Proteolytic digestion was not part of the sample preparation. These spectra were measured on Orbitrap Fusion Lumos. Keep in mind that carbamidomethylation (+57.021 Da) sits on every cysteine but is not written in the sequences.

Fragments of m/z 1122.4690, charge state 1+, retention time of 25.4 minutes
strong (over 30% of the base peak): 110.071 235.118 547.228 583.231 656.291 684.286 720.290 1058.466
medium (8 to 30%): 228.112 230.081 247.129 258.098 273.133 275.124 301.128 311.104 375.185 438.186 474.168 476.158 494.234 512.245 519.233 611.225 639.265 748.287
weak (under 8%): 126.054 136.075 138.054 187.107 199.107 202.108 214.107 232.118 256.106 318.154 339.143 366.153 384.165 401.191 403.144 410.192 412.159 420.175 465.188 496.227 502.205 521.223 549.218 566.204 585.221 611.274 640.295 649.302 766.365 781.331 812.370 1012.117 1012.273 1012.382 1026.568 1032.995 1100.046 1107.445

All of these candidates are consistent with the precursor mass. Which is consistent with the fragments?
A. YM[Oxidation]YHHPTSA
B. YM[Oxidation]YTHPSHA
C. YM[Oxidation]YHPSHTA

Answer A: YM[Oxidation]YHHPTSA. How many b and y ions does each candidate match? 8 for A, 4 for B and 6 for C.

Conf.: 0.99
Explained peaks:
imm(H): 110.07
imm(Y): 136.08
b2: 311.10
y4: 375.19
internal-YHH: 438.19
b3: 474.17
y5-H2O: 494.23
y5: 512.25
b4-CH4SO: 547.23
a4: 583.23
internal-M[Oxidation]YHH: 585.22
b4: 611.23
y6: 649.30
b5-CH4SO: 684.29
a5: 720.29
b5: 748.29
y7: 812.37
precursor-CH4SO: 1058.47